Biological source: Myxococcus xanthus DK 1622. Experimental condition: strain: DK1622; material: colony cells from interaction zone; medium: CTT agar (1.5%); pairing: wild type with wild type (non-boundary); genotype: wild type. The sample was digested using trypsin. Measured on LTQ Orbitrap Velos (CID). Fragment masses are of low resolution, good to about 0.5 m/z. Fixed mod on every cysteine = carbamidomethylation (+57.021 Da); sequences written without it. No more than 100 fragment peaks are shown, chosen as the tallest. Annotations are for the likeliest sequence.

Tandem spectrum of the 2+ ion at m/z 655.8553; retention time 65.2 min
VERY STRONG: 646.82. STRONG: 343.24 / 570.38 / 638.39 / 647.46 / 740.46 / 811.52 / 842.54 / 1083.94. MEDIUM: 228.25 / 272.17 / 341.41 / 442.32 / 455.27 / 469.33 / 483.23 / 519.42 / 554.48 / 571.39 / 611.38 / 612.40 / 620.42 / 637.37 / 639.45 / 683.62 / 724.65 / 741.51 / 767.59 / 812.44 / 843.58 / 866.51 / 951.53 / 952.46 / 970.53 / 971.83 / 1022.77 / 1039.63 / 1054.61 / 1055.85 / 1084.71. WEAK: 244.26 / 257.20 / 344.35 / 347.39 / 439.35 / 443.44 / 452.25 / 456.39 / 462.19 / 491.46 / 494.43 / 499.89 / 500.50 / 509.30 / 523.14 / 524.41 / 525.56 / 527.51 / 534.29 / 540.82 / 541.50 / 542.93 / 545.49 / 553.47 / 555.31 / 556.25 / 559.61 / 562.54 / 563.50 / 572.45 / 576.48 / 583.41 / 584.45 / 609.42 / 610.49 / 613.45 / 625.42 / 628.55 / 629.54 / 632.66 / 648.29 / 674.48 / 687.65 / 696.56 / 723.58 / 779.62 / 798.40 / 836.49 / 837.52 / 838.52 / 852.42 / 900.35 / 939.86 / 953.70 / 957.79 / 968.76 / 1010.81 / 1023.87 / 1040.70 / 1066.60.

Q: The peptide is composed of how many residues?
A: It contains 12 residues.

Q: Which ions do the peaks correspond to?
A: y2 +PR (272.17); y3 +A (343.24); y4 +V (442.32); y5 +Q (570.38); y7 +GL (740.46); y8 +A (811.52); y10 +GW (1054.61); b2 +QQ (257.20); b10 (1039.63); b4-NH3 (483.23); b6-NH3 (611.38); b8-NH3 (852.42); b9-NH3 (951.53); p-H2O 2+ (646.82); y4 13C (443.44); y7 13C (741.51); y8 13C (812.44); b9-NH3 13C (952.46); b10 13C (1040.70)

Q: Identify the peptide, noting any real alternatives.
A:
1) QQGWAGLQVAPR (confident)

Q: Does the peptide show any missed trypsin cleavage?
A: Missed cleavages: none.